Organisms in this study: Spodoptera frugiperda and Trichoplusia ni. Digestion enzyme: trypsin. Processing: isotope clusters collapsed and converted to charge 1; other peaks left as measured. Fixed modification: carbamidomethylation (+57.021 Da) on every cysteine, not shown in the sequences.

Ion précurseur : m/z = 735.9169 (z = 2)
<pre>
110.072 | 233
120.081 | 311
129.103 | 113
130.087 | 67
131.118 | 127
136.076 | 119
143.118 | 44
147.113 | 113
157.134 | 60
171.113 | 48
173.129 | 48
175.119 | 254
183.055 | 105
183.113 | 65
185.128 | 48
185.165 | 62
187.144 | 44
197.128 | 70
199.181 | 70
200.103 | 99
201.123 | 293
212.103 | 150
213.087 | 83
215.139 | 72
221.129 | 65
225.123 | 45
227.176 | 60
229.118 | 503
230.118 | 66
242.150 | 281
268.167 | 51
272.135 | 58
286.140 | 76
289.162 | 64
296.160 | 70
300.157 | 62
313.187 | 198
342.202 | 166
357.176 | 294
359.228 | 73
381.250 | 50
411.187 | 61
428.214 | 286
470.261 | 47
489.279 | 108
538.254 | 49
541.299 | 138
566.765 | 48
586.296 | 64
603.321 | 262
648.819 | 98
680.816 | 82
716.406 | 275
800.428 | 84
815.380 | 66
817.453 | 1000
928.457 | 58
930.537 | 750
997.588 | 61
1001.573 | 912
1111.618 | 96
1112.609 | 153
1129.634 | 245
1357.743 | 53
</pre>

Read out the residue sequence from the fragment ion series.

In neutral form, the 2+ precursor at m/z 735.9169 has a mass of 1469.819 Da.

y-ion ladder, read starting at the C-terminus, from H2O plus a proton (19.018):
y1 175.119: +156.101 = R
y2 289.162: +114.043 = N
y4 489.279: +200.117 = a gap that may be L/I + S, or T + V (this step gives no order)
y5 603.321: +114.042 = N
y6 716.406: +113.085 = L/I
y7 817.453: +101.047 = T
y8 930.537: +113.084 = L/I
y9 1001.573: +71.036 = A
y10 1129.634: +128.061 = Q
y12 1357.743: +228.109 = a gap that may be D + L/I, or E + V, or M + P (this step gives no order)
Last y ion to whole peptide (MH+): 113.08 = L/I

b ladder, starting at 1.007 for a proton, read from the N-terminus:
b2 229.118: +228.111 = a gap that may be D + L/I, or E + V, or M + P (this step gives no order)
b3 342.202: +113.084 = L/I
b4 470.261: +128.059 = Q
b5 541.299: +71.038 = A

The complement of y 1357.743 lies 115.03 from b 229.118: D

What the steps support is LDLQALTLN<200.117>NR; they leave the rest open. L = Leu or Ile.

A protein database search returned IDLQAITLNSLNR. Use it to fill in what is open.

200.117 = SL (calculated 200.116)
Calculated mass 1469.820 Da; observed 1469.819 Da.

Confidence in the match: 99%
Matched peaks: 157.134 = int. AI-CO, 175.119 = y1, 185.128 = int. AI, 187.144 = int. IT-CO, 197.128 = int. IT-H2O, 200.103 = int. QA, 201.123 = a2, 215.139 = int. IT, 229.118 = b2, 242.150 = int. LQ, 272.135 = y2-NH3, 289.162 = y2, 313.187 = int. LQA, 342.202 = b3, 357.176 = int. DLQ, 428.214 = int. DLQA, 470.261 = b4, 489.279 = y4, 541.299 = b5, 586.296 = y5-NH3, 603.321 = y5, 716.406 = y6, 800.428 = y7-NH3, 817.453 = y7, 930.537 = y8, 1001.573 = y9, 1111.618 = y10-H2O, 1112.609 = y10-NH3, 1129.634 = y10, 1357.743 = y12